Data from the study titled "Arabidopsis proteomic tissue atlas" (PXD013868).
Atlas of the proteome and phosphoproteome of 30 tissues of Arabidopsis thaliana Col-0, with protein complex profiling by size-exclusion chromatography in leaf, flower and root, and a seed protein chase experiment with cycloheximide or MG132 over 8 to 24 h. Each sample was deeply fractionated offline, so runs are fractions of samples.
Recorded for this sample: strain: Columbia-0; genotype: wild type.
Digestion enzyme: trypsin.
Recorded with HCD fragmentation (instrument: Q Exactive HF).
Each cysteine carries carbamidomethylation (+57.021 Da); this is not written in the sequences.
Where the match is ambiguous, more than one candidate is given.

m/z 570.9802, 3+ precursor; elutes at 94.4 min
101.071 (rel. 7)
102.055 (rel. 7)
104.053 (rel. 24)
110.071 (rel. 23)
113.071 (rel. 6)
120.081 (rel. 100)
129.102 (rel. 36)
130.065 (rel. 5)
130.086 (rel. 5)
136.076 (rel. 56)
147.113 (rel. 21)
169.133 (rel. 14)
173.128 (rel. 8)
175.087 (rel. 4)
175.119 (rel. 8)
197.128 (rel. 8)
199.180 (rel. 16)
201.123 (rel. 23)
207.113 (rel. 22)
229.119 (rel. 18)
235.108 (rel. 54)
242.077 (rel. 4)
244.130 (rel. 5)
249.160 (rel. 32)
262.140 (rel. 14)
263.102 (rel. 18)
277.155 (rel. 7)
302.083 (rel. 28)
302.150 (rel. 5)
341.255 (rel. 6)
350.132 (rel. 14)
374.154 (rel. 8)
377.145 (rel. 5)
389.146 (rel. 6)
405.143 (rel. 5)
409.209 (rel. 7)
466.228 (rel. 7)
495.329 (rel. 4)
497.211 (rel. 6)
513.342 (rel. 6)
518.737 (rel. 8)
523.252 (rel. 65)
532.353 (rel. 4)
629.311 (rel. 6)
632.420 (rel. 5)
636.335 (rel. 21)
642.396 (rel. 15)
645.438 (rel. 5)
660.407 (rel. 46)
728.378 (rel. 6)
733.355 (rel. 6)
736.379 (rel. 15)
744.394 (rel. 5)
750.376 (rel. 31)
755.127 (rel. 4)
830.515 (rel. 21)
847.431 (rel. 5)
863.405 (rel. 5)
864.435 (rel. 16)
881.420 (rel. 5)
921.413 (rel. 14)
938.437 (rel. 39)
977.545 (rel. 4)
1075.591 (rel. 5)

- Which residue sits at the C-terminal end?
  Lysine [K].

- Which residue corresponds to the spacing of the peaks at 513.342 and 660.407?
  The spacing comes out at 147.065. That corresponds to phenylalanine (F), residue mass 147.068.

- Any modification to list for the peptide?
  None to report.

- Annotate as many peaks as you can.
  120.081 immonium F | 523.252 y5 | 235.108 internal FD-CO | 660.407 b6 | 938.437 y9 | 129.102 y1-H2O | 750.376 y7 | 104.053 immonium M | 147.113 y1 | 830.515 b8 | 636.335 y6 | 263.102 internal FD | 642.396 b6-H2O | 262.140 y2 | 921.413 y9-NH3 | 409.209 y3 | 466.228 y4 | 341.255 b3 | 733.355 y7-NH3 | 513.342 b5 | 130.086 y1-NH3 | 377.145 internal GGFD | 863.405 y8-H2O | 881.420 y8 | 244.130 y2-H2O | 1075.591 b10 | 495.329 b5-H2O

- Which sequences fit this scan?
  KVLATFIGMNLGGFDK [99%]